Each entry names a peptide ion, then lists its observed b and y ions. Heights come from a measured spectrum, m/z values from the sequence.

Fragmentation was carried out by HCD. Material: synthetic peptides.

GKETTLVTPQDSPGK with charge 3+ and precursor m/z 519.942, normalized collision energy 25
186.124	5	b2
301.187	4	y3
315.676	1	b6++
364.682	100	y7++
365.211	5	b7++
388.219	4	y4
415.206	31	y8++
415.735	18	b8++
416.214	2	b4
503.246	7	y5
517.262	4	b5
630.346	23	b6
631.305	5	y6
677.846	1	b13++
728.357	81	y7
729.414	22	b7
829.405	18	y8
830.462	13	b8
928.473	2	y9

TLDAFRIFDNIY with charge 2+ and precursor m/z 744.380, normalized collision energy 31
182.081	30	y1
215.139	42	b2
295.165	12	y2
330.166	23	b3
401.203	6	b4
540.280	5	b9++
597.301	5	b10++
653.843	7	b11++
704.373	13	b6
817.457	13	b7
940.489	6	y7
964.525	16	b8
1079.552	35	b9
1087.557	6	y8
1158.594	6	y9
1193.595	100	b10
1273.621	27	y10
1306.679	9	b11

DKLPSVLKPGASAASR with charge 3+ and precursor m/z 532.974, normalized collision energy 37
175.119	6	y1
244.129	20	b2
357.213	19	b3
358.688	10	y8++
404.225	1	y4
422.735	6	y9++
491.257	3	y5
528.812	2	y11++
562.294	3	y6
572.328	6	y12++
619.316	12	y7
620.854	15	y13++
640.366	2	b6
677.396	3	y14++
716.369	100	y8
844.464	13	y9
957.548	7	y10
1143.648	2	y12

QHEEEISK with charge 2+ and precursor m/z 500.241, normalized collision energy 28
147.113	58	y1
234.145	84	y2
266.125	12	b2
347.229	25	y3
383.672	9	b6++
395.167	7	b3
436.211	41	y7++
476.271	18	y4
605.314	40	y5
734.357	100	y6
766.337	14	b6
853.369	10	b7
871.416	4	y7

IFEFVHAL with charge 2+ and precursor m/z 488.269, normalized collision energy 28
132.102	30	y1
203.139	6	y2
261.160	43	b2
340.198	66	y3
390.202	6	b3
422.721	5	b7++
439.266	12	y4
586.335	31	y5
715.377	100	y6
862.446	87	y7

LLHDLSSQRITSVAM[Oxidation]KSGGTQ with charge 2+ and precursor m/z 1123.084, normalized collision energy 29
147.076	10	y1
227.175	6	b2
364.234	65	b3
449.199	19	y5
479.261	92	b4
577.294	75	y6
592.345	50	b5
676.370	8	b12++
679.377	31	b6
724.329	31	y7
725.904	6	b13++
761.423	23	b14++
795.367	58	y8
834.941	25	b15++
883.957	23	y17++
894.435	25	y9
898.988	44	b16++
941.470	19	y18++
942.504	50	b17++
971.015	21	b18++
981.467	23	y10
999.525	15	b19++
1010.000	81	y19++
1050.049	50	b20++
1050.569	100	b9
1163.653	25	b10
1264.701	42	b11
1351.733	25	b12
1450.801	83	b13
1521.838	56	b14
1566.790	10	y15
1653.823	21	y16
1668.874	21	b15
1766.906	12	y17

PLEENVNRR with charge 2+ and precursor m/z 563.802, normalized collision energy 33
175.119	100	y1
211.144	66	b2
329.691	38	y5++
340.187	36	b3
394.212	71	y6++
445.263	6	y3
458.733	28	y7++
469.229	18	b4
515.275	49	y8++
544.331	6	y4
583.272	10	b5
658.374	18	y5
682.341	8	b6
787.417	22	y6
916.460	34	y7
952.485	31	b8
1029.544	12	y8

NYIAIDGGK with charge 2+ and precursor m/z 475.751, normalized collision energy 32
147.113	7	y1
204.134	6	y2
261.156	39	y3
278.114	29	b2
376.183	38	y4
391.198	16	b3
489.267	26	y5
560.304	100	y6
673.388	85	y7
836.451	4	y8

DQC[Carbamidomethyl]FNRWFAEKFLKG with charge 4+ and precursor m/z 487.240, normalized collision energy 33
204.134	77	y2
232.647	12	y4++
244.093	63	b2
296.694	19	y5++
317.218	31	y3
361.216	8	y6++
396.734	47	y7++
404.123	7	b3
427.908	16	y10+++
464.287	51	y4
465.923	56	y11+++
470.269	48	y8++
514.945	100	y12+++
568.289	99	y13+++
592.382	31	y5
641.359	9	y10++
698.380	36	y11++
721.424	25	y6
771.914	19	y12++
792.461	39	y7
939.530	7	y8

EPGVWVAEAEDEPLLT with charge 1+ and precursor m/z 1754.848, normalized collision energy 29
233.150	5	y2
383.193	8	b4
443.286	61	y4
569.272	21	b5
572.329	5	y5
668.340	53	b6
739.377	61	b7
868.420	53	b8
887.436	5	y8
939.457	66	b9
1016.478	5	y9
1068.500	37	b10
1087.515	8	y10
1183.527	55	b11
1312.569	100	b12
1372.663	8	y12
1409.622	8	b13
1522.706	16	b14
1635.790	24	b15

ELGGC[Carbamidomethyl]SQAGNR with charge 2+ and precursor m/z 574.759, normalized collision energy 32
175.119	7	y1
243.134	10	b2
289.162	4	y2
346.183	35	y3
396.674	8	y7++
417.220	42	y4
425.185	1	y8++
453.696	4	y9++
510.238	5	y10++
545.279	21	y5
632.311	64	y6
792.342	20	y7
849.363	19	y8
906.385	100	y9

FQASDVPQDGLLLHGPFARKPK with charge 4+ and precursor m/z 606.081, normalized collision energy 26
147.113	1	y1
276.134	31	b2
347.171	7	b3
422.264	1	y7++
450.774	3	y8++
478.630	2	y13+++
516.972	2	y14+++
519.304	5	y9++
549.230	6	b5
575.846	7	y10++
592.009	100	y16+++
625.032	8	y17+++
632.388	10	y11++
648.299	13	b6
663.374	1	y18+++
688.930	3	y12++
692.385	7	y19+++
716.064	19	y20+++
717.441	18	y13++
745.352	1	b7
774.954	36	y14++
838.983	16	y15++
887.510	72	y16++
900.541	2	y8
937.044	2	y17++
994.557	3	y18++
1045.458	1	b10
1158.543	1	b11

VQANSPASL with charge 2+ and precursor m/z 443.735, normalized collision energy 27
132.102	92	y1
219.134	100	y2
228.134	32	b2
299.171	7	b3
387.224	18	y4
413.214	6	b4
474.256	5	y5
500.246	37	b5
668.336	28	b7

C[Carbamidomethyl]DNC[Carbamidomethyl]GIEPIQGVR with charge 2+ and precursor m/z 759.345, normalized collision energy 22
175.119	16	y1
274.187	2	y2
276.065	12	b2
331.209	21	y3
390.108	14	b3
459.267	19	y4
550.138	23	b4
564.795	2	y10++
572.352	2	y5
607.160	8	b5
621.817	11	y11++
669.404	100	y6
720.244	27	b6
798.447	87	y7
849.287	31	b7
911.531	10	y8
968.552	45	y9
1059.423	5	b9
1128.583	32	y10
1187.482	6	b10
1242.626	8	y11
1343.572	4	b12